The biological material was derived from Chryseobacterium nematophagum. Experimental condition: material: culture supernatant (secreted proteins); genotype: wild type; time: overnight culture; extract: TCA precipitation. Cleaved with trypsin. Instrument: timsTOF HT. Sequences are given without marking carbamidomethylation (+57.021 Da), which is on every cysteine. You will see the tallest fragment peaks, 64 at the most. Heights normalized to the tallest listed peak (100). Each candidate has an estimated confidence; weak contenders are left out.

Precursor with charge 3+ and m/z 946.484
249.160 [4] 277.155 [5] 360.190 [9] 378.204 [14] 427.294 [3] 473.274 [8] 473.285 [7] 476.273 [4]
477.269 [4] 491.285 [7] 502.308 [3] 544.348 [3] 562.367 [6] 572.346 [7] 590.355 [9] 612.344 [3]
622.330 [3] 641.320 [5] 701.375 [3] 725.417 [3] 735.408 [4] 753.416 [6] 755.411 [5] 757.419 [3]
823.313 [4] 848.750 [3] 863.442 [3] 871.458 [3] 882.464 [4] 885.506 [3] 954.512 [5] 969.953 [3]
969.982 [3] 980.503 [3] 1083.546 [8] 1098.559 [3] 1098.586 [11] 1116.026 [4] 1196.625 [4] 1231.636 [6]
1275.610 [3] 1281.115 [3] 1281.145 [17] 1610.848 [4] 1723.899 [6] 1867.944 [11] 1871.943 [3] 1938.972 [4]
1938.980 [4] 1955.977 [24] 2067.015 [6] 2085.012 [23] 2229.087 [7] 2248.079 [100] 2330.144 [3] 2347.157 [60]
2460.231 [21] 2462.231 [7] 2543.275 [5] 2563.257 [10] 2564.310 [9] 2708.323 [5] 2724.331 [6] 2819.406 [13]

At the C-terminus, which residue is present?
Lysine (K).

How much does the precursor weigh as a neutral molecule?
Neutral mass: 2836.430 Da; formula: (m/z − 1.00728) × 3.

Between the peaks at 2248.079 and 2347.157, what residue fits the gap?
Delta = 99.078; match: valine (V) (residue mass 99.068).

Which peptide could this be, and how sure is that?
LYTLVYESEENATKIEQALNFAYK
Estimated confidence: firm

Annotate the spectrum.
249.160 [a2], 277.155 [b2], 360.190 [b3-18], 378.204 [b3], 473.274 [b4-18], 477.269 [int YTLV], 491.285 [b4], 572.346 [b5-18], 590.355 [b5], 735.408 [b6-18], 753.416 [b6], 755.411 [y6], 882.464 [b7], 954.512 [y8], 969.982 [y17-17(2+)], 1083.546 [y9], 1098.559 [b19(2+)], 1116.026 [y19-17(2+)], 1196.625 [y10], 1281.145 [y22(2+)], 1610.848 [y14], 1938.972 [y17-17], 1955.977 [y17], 2067.015 [y18-18], 2085.012 [y18], 2248.079 [y19], 2330.144 [y20-17], 2347.157 [y20], 2460.231 [y21], 2543.275 [y22-18], 2724.331 [y23]

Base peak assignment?
The peak at m/z 2248.079 is y19: the last 19 residues (YESEENATKIEQALNFAYK), charge 1+.